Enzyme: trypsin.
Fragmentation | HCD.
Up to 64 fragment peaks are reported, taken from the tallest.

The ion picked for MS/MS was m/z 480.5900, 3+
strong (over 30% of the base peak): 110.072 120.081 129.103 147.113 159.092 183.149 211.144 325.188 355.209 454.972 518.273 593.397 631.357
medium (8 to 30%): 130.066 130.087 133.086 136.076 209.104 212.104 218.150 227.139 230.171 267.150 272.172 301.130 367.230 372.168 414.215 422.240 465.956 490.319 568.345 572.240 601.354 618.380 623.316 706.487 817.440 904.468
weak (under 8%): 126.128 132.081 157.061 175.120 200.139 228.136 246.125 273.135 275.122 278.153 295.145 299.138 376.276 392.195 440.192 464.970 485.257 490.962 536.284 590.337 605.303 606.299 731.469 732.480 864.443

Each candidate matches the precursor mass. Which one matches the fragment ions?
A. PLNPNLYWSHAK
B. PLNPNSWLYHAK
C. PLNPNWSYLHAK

Answer: B

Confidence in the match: 0.90
Fragment matches: 110.07 imm H, 129.10 y1-H2O, 130.09 y1-NH3, 136.08 imm Y, 147.11 y1, 159.09 imm W, 183.15 a2, 200.14 y2-H2O, 209.10 HA internal, 211.14 b2, 212.10 NP internal, 218.15 y2, 228.14 LN internal, 273.14 YH-CO internal, 299.14 PNS internal, 301.13 YH internal, 325.19 b3, 355.21 y3, 372.17 YHA internal, 414.22 LYH internal, 422.24 b4, 518.27 y4, 536.28 b5, 605.30 b6-H2O, 623.32 b6, 631.36 y5, 817.44 y6, 904.47 y7